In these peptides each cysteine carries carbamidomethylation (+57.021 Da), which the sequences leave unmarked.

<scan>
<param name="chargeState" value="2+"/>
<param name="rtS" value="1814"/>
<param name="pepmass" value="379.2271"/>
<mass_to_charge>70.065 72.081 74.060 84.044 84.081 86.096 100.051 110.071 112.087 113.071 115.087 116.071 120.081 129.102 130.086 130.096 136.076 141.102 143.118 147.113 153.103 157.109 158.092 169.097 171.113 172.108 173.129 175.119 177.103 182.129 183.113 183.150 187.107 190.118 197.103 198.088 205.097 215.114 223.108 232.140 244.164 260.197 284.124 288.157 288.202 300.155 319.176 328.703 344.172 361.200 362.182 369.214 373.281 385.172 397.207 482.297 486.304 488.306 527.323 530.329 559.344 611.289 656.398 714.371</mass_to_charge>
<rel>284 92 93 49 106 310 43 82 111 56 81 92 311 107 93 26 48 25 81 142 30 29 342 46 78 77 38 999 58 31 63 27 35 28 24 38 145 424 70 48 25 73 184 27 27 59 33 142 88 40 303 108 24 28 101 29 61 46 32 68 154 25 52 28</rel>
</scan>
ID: TPADILK, confident
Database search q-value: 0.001; Protein: Splicing factor 3b, subunit 3, putative (TGME49_230960, A0A125YIG4); Location: 1217-1223; Measured neutral mass: 756.440 Da; Order taken from the database: none
Peaks accounted for:
86.096  imm L/I
70.065  imm P
284.124  int PAD
559.344  y_5
328.703  y_6^2
147.113  y_1
129.102  y_1-H2O
84.081  imm K-NH3
397.207  int PADI
74.060  a_1
130.086  y_1-NH3
171.113  a_2
260.197  y_2
300.155  int ADI
656.398  y_6
488.306  y_4
385.172  b_4
373.281  y_3

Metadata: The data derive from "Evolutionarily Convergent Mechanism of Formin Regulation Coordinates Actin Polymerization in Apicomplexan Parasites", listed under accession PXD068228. Organism: Toxoplasma gondii ME49. Experimental condition: strain: ME49; extract: in-gel tryptic digest. Digested with trypsin. Source instrument: Orbitrap Eclipse.